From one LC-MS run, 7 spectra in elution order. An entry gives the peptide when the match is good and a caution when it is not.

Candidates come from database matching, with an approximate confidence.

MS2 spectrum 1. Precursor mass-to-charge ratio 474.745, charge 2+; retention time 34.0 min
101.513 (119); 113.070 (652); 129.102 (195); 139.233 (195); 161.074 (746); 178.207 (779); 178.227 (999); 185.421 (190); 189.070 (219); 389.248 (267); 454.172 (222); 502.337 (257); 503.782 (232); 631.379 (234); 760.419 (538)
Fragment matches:
389.248  y2
502.337  y3
631.379  y4
760.419  y5
189.070  b2
129.102  y1-H2O
161.074  a2
Best candidate: GMEELK[GG]K
Probability correct: 95%
Protein: Transcription elongation regulator 1 (TCERG1, O14776)
Neutral mass: 947.475 Da

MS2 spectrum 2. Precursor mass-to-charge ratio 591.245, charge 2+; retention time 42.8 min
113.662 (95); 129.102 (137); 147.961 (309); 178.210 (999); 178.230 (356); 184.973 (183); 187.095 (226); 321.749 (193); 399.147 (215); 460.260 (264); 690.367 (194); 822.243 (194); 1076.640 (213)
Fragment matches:
690.367  y4
Best candidate: [Acetyl]-C[Carbamidomethyl]C[Carbamidomethyl]EK[GG]WSR
Probability correct: 60%
Neutral mass: 1180.475 Da

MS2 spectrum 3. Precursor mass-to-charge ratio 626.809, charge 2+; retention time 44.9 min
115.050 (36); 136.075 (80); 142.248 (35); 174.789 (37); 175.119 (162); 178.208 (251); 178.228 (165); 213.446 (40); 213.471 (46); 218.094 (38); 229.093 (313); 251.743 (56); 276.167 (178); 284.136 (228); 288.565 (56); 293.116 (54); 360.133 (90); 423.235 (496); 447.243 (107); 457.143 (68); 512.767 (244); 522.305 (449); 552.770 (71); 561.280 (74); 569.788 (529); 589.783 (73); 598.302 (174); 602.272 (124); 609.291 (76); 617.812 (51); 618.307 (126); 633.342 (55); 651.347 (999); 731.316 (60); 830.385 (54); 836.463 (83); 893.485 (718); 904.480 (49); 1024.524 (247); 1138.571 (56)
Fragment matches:
175.119  y1
276.167  y2
423.235  y3
522.305  y4
651.347  y5
893.485  y6
447.243  y6^2
1024.524  y7
512.767  y7^2
1138.571  y8
569.788  y8^2
598.302  y9^2
115.050  b2
229.093  b3
360.133  b4
602.272  b5
731.316  b6
830.385  b7
633.342  y5-H2O
561.280  y8-NH3^2
589.783  y9-NH3^2
Best candidate: GGNMK[GG]EVFTR
Probability correct: 99%
Protein: Creatine kinase B-type (CKB, P12277)
Neutral mass: 1251.603 Da

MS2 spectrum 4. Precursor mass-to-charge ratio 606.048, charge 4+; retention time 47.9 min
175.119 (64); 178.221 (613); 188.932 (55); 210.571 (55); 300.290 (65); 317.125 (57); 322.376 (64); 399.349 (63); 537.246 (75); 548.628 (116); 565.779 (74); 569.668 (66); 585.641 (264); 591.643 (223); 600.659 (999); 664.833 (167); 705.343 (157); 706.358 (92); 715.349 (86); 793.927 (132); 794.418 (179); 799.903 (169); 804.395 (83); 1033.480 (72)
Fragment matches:
565.779  y10^2
664.833  y12^2
715.349  y13^2
537.246  b3
705.343  b5
804.395  b6
706.358  y13-H2O^2
Best candidate: K[GG]YMPAVTSTPTVNQHETSTSK
Probability correct: 90%
Protein: Pericentriolar material 1 protein (PCM1, Q15154)
Neutral mass: 2420.163 Da

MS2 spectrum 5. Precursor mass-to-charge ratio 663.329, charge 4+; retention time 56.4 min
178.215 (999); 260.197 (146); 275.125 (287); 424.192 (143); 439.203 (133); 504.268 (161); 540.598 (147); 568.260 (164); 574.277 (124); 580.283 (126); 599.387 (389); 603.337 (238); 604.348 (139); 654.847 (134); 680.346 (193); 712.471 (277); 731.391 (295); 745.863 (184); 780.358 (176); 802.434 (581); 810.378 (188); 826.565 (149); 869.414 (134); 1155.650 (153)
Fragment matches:
260.197  y2
504.268  y4
603.337  y5
731.391  y6
802.434  y7
275.125  b2
424.192  b6^2
680.346  b11^2
745.863  b12^2
810.378  b13^2
540.598  b13^3
574.277  b14^3
Best candidate: HHSENK[GG]GLDKVMETQAQVDELK
Probability correct: 70%
Close rivals: HHSENKGLDK[GG]VMETQAQVDELK (prob. 30%)
Too few site-determining ions to place the modification firmly.
Protein: Vesicle-associated membrane protein 7 (VAMP7, P51809)
Neutral mass: 2649.287 Da

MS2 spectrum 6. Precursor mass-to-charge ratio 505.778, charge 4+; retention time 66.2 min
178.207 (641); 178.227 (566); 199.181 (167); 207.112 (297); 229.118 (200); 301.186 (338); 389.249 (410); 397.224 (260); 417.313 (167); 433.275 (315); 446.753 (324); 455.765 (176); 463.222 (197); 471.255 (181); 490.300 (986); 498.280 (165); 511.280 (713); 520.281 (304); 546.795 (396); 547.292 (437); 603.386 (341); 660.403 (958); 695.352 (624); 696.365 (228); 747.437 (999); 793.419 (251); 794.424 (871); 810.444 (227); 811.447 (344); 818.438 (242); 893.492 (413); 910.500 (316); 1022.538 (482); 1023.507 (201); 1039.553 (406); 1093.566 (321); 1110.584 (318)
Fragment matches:
389.249  y2
490.300  y3
603.386  y4
660.403  y5
747.437  y6
811.447  b7
910.500  b8
455.765  b8^2
1039.553  b9
520.281  b9^2
1110.584  b10
695.352  b6-NH3
794.424  b7-NH3
397.224  b7-H2O^2
893.492  b8-NH3
446.753  b8-H2O^2
1022.538  b9-NH3
511.280  b9-H2O^2
1093.566  b10-NH3
546.795  b10-H2O^2
547.292  b10-NH3^2
229.118  internal-VE
Best candidate: QLYHLGVVEAYSGLTK[GG]K
Probability correct: 98%
Protein: ATP-dependent RNA helicase A (DHX9, Q08211)
Neutral mass: 2019.083 Da

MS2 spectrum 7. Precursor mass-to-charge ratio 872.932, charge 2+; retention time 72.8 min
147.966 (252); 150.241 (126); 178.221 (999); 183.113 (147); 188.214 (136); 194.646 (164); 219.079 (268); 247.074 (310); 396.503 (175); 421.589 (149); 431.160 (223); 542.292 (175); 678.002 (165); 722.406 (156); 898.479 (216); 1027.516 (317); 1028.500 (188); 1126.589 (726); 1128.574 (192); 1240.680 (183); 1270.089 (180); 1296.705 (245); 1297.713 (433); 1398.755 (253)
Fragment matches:
542.292  y4
898.479  y6
1027.516  y7
1126.589  y8
1296.705  y10
247.074  b2
431.160  b4-H2O
219.079  a2
Best candidate: DMTTGIVENK[GG]FTFK
Probability correct: 90%
Protein: Guanine nucleotide-binding protein G(z) subunit alpha (GNAZ, P19086)
Neutral mass: 1743.849 Da

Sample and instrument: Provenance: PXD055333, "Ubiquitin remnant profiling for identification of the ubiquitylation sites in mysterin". The specimen is from Homo sapiens. Experimental condition: strain: HEK293T; material: cells; genotype: mysterin RING finger and ATPase mutant (H4014N/K2426A/K2775A) overexpression; extract: K-ε-GG ubiquitin remnant peptide enrichment. The proteins were cleaved with trypsin. Acquisition details: instrument Orbitrap Fusion Lumos, fragmentation HCD.